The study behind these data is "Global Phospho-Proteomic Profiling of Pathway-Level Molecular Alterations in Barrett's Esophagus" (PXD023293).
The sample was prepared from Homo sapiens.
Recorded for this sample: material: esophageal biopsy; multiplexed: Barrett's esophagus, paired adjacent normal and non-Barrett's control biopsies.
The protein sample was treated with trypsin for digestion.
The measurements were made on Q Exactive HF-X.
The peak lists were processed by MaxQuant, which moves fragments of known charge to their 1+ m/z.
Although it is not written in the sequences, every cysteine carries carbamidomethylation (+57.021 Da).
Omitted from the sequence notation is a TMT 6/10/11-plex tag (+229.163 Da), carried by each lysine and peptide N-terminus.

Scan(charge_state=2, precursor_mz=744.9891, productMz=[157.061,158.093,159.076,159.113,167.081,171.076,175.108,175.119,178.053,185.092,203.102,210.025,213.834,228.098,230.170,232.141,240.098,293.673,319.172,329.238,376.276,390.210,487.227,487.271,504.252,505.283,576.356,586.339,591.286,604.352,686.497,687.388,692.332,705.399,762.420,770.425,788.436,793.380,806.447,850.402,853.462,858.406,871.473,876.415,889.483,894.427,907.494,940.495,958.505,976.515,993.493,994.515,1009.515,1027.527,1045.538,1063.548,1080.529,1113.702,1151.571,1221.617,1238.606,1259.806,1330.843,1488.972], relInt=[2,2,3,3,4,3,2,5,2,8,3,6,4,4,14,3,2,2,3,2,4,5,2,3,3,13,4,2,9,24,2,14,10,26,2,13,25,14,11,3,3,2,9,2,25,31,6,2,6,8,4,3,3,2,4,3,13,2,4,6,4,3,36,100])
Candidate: VKANLEK
Est. probability: 80%
Alternative assignments: VKAEVQK (prob. 5%)
The evidence is split between these peptides.
Assigned peaks under the best match:
intact tag 230.170
b1 329.238
y1 376.276
b2 686.497
b6 1113.702
prec 1488.972